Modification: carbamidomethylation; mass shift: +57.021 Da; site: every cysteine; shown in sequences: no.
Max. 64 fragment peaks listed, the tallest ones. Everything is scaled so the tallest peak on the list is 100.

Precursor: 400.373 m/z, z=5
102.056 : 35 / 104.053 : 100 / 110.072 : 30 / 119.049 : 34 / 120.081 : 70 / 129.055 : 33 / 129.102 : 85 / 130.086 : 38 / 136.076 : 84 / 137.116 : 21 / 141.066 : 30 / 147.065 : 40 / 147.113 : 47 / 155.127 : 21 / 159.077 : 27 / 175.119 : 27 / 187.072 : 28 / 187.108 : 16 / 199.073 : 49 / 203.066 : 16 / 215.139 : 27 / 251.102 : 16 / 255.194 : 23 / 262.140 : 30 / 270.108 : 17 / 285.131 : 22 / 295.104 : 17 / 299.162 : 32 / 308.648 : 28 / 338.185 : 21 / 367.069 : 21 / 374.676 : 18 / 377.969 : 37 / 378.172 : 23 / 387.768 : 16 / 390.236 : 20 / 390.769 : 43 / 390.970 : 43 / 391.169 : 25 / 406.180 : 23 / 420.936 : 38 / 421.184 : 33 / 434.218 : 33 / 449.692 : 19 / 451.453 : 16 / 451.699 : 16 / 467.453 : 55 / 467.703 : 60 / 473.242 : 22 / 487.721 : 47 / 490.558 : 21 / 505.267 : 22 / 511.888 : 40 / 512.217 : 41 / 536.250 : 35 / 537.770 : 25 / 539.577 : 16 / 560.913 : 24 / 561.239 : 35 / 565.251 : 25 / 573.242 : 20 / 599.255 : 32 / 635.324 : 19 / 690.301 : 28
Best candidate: MADFHKEEM[+15.9949]DDQDKDK (medium); or M[+15.9949]ADFHKEEMDDQDKDK (very low)
Positional isomers that this scan does not fully resolve.
Peaks accounted for, taking the likeliest candidate:
102.056 : 35 (immonium E) / 104.053 : 100 (immonium M) / 110.072 : 30 (immonium H) / 119.049 : 34 (unassigned) / 120.081 : 70 (immonium F) / 129.055 : 33 (unassigned) / 129.102 : 85 (y1-H2O) / 130.086 : 38 (y1-NH3) / 136.076 : 84 (unassigned) / 137.116 : 21 (unassigned) / 141.066 : 30 (unassigned) / 147.065 : 40 (unassigned) / 147.113 : 47 (y1) / 155.127 : 21 (unassigned) / 159.077 : 27 (unassigned) / 175.119 : 27 (unassigned) / 187.072 : 28 (unassigned) / 187.108 : 16 (y3-NH3++) / 199.073 : 49 (unassigned) / 203.066 : 16 (unassigned) / 215.139 : 27 (unassigned) / 251.102 : 16 (unassigned) / 255.194 : 23 (unassigned) / 262.140 : 30 (y2) / 270.108 : 17 (unassigned) / 285.131 : 22 (unassigned) / 295.104 : 17 (unassigned) / 299.162 : 32 (unassigned) / 308.648 : 28 (y5-NH3++) / 338.185 : 21 (unassigned) / 367.069 : 21 (unassigned) / 374.676 : 18 (y6++) / 377.969 : 37 (unassigned) / 378.172 : 23 (unassigned) / 387.768 : 16 (unassigned) / 390.236 : 20 (y3) / 390.769 : 43 (unassigned) / 390.970 : 43 (unassigned) / 391.169 : 25 (unassigned) / 406.180 : 23 (unassigned) / 420.936 : 38 (unassigned) / 421.184 : 33 (b7-H2O++) / 434.218 : 33 (unassigned) / 449.692 : 19 (unassigned) / 451.453 : 16 (unassigned) / 451.699 : 16 (unassigned) / 467.453 : 55 (unassigned) / 467.703 : 60 (unassigned) / 473.242 : 22 (unassigned) / 487.721 : 47 (unassigned) / 490.558 : 21 (unassigned) / 505.267 : 22 (y4) / 511.888 : 40 (y12+++) / 512.217 : 41 (y12+++ M+1) / 536.250 : 35 (unassigned) / 537.770 : 25 (unassigned) / 539.577 : 16 (unassigned) / 560.913 : 24 (y13+++) / 561.239 : 35 (unassigned) / 565.251 : 25 (unassigned) / 573.242 : 20 (unassigned) / 599.255 : 32 (y14+++) / 635.324 : 19 (unassigned) / 690.301 : 28 (unassigned)

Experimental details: The origin of the sample is Homo sapiens. Experimental condition: material: FFPE prostate tissue; extract: whole cell protein extract; method: super-SILAC spike-in, SAX fractionation, Q Exactive. The proteins were cleaved with trypsin. Spectra were acquired by HCD fragmentation.